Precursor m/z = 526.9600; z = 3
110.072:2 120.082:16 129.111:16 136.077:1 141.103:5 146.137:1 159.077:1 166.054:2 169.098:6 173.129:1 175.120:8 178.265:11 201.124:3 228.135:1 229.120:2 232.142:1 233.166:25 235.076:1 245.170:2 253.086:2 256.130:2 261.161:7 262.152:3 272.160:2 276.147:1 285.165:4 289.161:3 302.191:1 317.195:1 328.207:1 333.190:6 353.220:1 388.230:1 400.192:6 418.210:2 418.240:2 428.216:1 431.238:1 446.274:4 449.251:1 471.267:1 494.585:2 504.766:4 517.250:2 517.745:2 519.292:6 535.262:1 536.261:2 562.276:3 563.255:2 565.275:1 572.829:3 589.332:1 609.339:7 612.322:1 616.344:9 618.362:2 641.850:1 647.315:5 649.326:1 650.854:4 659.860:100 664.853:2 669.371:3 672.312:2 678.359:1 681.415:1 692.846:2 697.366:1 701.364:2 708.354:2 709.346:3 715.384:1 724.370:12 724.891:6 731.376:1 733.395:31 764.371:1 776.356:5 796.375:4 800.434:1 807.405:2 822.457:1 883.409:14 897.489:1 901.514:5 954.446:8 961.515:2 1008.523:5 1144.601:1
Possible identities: {"LFSSSRPSVVTTAAR": "high"}
PTMs: none; Chemical formula: C68H115N21O22; Error: +3.6 ppm; Explained intensity: 52%; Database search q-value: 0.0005; Source protein: Glucosamine--fructose-6-phosphate aminotransferase protein (glmS2, Q2K306); Residues: 36-50; Measured neutral mass: 1577.858 Da
Assigned peaks: 659.860 is y13++, 733.395 is y14++, 233.166 is a2+, 120.082 is imm F, 616.344 is y12++, 175.120 is y1+, 261.161 is b2+, 519.292 is y5+, 901.514 is y9+, 650.854 is y13-H2O++, 201.124 is VT internal, 572.829 is y11++, 618.362 is y6+, 418.210 is SSSR internal, 418.240 is y4+, 961.515 is b9+, 317.195 is y3+, 678.359 is b6+, 1144.601 is b11-NH3+, 173.129 is VT-CO internal

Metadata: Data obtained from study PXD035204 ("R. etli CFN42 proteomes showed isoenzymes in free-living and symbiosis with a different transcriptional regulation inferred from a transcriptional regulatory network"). The sample was prepared from Rhizobium etli CFN 42. The sample: strain: CFN42; material: bacteroids from root nodules; setting: symbiosis with Phaseolus vulgaris; time: 18 days post-inoculation. Cleavage enzyme: trypsin. The instrument was LTQ, and the fragmentation method was HCD.